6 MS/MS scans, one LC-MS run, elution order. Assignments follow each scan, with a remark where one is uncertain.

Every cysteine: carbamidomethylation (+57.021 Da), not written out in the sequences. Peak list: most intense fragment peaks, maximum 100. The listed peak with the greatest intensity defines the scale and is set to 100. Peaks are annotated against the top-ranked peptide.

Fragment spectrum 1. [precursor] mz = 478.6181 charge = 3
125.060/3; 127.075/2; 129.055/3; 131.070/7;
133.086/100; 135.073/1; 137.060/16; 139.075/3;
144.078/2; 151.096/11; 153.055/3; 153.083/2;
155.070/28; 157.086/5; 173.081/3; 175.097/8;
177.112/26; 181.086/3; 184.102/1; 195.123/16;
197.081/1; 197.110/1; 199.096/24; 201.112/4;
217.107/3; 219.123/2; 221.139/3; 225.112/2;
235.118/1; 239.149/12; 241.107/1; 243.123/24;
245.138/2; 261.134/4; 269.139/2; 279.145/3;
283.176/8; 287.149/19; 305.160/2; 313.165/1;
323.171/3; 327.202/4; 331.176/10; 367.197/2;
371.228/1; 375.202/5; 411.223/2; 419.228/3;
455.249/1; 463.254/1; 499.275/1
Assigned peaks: no assignments
First choice: unidentified

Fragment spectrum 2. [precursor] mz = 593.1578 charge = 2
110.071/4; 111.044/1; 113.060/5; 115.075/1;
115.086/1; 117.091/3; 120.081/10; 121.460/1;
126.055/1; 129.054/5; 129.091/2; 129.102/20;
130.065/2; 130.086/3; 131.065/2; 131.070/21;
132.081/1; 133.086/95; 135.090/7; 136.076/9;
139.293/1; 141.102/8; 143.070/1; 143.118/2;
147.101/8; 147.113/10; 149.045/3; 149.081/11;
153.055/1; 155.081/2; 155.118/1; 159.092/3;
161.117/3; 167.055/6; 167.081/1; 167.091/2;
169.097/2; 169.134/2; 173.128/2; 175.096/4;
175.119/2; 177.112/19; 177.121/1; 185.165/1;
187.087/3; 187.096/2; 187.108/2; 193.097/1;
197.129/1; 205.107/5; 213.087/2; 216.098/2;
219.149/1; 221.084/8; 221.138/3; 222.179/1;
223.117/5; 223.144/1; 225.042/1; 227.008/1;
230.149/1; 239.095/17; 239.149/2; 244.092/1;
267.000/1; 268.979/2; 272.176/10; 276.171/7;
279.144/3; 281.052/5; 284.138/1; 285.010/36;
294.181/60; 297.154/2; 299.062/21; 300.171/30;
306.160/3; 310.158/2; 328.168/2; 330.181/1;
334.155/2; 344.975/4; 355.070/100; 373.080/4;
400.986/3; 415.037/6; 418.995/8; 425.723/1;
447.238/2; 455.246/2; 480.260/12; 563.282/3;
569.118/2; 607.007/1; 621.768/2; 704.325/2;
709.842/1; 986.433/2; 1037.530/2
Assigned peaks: no assignments
First choice: unassigned

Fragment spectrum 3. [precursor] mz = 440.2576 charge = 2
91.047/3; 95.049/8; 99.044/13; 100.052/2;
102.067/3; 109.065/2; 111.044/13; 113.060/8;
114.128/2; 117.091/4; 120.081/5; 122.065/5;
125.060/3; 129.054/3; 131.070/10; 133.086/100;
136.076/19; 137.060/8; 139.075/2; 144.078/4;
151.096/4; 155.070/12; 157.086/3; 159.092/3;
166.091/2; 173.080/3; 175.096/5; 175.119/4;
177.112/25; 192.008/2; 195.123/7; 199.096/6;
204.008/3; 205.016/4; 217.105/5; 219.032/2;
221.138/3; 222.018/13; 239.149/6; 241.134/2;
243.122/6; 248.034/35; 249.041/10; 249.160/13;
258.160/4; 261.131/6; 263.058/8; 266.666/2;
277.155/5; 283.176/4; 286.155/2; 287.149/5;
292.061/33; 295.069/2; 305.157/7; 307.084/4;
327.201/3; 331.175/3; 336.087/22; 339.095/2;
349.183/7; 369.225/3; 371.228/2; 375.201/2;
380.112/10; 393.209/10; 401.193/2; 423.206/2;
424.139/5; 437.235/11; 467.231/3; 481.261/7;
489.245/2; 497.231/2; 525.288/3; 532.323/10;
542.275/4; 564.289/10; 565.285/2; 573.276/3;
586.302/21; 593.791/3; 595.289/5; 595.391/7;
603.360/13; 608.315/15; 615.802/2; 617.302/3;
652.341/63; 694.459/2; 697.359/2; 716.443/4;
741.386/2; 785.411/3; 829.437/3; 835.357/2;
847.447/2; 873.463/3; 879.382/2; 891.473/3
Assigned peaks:
imm. Y: 136.076
y5: 603.360
a2: 249.160
y4: 532.323
b2: 277.155
imm. F: 120.081
y1: 175.119
y6: 716.443
y4^2: 266.666
First choice: YLAPFLR 40%

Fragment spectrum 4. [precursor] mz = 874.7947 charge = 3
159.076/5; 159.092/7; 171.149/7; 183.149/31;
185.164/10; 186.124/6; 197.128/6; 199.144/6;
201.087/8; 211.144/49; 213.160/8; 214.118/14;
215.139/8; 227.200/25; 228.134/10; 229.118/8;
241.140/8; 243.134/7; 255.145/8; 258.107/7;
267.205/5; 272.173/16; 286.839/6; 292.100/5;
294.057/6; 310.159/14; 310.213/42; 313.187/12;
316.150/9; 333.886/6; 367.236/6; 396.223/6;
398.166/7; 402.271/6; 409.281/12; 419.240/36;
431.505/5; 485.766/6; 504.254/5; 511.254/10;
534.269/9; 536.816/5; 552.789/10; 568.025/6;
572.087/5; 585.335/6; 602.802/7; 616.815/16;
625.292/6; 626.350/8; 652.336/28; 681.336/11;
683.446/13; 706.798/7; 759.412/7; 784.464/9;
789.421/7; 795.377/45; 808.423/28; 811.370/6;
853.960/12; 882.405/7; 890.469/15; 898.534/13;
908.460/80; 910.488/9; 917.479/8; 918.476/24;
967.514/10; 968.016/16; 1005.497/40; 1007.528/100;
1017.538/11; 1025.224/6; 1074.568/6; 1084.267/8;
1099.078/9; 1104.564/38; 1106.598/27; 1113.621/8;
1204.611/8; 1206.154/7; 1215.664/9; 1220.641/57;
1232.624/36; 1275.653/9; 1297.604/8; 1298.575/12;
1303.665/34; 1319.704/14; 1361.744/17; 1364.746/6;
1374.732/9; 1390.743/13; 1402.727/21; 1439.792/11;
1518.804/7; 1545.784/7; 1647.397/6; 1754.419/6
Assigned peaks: no assignments
First choice: no reliable match
Some peaks fit a peptide that may have been co-isolated: DPANINWASAGAEYVVESTGVFTTIDKASTHLK/4 at m/z 873.94, with b4 398.166, b5 511.254, y5 585.335, b6 625.292, y7 784.464, b7 811.370, b8 882.405, y10 1113.621, y12 1361.744

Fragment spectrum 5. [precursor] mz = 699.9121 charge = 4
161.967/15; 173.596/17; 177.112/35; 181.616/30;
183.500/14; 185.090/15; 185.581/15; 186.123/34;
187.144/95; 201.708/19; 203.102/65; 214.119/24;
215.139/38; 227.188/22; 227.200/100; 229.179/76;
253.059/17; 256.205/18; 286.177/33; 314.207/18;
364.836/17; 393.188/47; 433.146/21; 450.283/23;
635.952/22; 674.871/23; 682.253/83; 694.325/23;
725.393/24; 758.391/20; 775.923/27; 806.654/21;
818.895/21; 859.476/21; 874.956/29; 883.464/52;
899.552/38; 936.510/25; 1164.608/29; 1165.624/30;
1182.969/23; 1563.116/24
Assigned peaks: no assignments
First choice: not identified

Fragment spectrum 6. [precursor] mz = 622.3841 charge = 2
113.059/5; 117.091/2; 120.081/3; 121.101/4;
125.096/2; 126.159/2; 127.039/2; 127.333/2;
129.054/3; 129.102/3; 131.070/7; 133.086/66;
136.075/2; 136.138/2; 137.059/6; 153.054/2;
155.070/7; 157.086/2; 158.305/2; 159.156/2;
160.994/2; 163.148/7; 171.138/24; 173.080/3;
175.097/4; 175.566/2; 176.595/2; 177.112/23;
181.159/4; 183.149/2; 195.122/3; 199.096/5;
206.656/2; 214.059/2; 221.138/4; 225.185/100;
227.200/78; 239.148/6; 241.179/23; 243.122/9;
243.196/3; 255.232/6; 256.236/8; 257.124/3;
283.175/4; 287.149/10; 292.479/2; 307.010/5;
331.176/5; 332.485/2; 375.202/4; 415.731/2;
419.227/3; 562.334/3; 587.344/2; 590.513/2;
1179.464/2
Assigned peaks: no assignments
First choice: none found

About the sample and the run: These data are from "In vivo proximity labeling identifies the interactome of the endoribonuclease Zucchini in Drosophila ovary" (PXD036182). Sample species: Drosophila melanogaster. The sample: material: ovary; extract: streptavidin-enriched biotinylated peptides. Proteolysis: trypsin. For these measurements the instrument was Orbitrap Eclipse and fragmentation was done by HCD.